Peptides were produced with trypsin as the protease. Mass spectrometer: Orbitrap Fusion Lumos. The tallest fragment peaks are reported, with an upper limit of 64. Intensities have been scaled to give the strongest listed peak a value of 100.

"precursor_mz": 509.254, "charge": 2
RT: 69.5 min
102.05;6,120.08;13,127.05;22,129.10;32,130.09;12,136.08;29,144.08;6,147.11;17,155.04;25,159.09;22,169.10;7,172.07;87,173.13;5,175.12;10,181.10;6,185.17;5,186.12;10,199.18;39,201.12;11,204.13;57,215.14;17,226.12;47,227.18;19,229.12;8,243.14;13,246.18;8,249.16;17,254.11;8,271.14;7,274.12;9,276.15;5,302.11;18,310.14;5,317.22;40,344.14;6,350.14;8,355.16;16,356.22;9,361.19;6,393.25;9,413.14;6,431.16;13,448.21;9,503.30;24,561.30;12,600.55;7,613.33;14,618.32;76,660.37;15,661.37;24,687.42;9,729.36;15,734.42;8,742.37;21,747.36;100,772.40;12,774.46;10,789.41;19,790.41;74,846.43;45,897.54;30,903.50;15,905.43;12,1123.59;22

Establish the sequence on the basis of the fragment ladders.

A neutral mass of 1016.493 Da follows from the precursor at m/z 509.254 with charge 2+.

y series, read from the C-terminus, starting from water plus a proton (19.018):
y1 147.11: +128.09 = K
y2 204.13: +57.02 = G
y3 317.22: +113.09 = L/I
y4 503.30: +186.08 = W
y5 618.32: +115.02 = D
y6 747.36: +129.04 = E
y7 846.43: +99.07 = V
The last y ion falls 171.07 short of MH+, which corresponds to a gap (could be G + N, in either order)

In the b series, reading runs from the N-terminus and begins at a proton (1.007):
b2 172.07: +171.06 = a gap (could be G + N, in either order)
b3 271.14: +99.07 = V

So far the sequence reads <171.06>VEDWLGK, with masses in place of the unread parts. L is written for L/I.

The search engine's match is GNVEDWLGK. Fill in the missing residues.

GN accounts for the 171.06 gap (calc. 171.064).
Whole peptide: calculated 1016.493 Da, measured 1016.493.

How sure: 0.99
Peaks accounted for: 147.11 y1+; 204.13 y2+; 317.22 y3+; 503.30 y4+; 618.32 y5+; 747.36 y6+; 846.43 y7+; 172.07 b2+; 271.14 b3+; 129.10 y1-H2O+; 130.09 y1-NH3+; 186.12 y2-H2O+; 729.36 y6-H2O+; 155.04 b2-NH3+; 254.11 b3-NH3+; 144.08 a2+; 201.12 internal-VE-CO; 229.12 internal-VE; 274.12 internal-DW-CO; 302.11 internal-DW; 344.14 internal-VED; 413.14 internal-EDW-H2O; 431.16 internal-EDW; 102.05 imm E; 159.09 imm W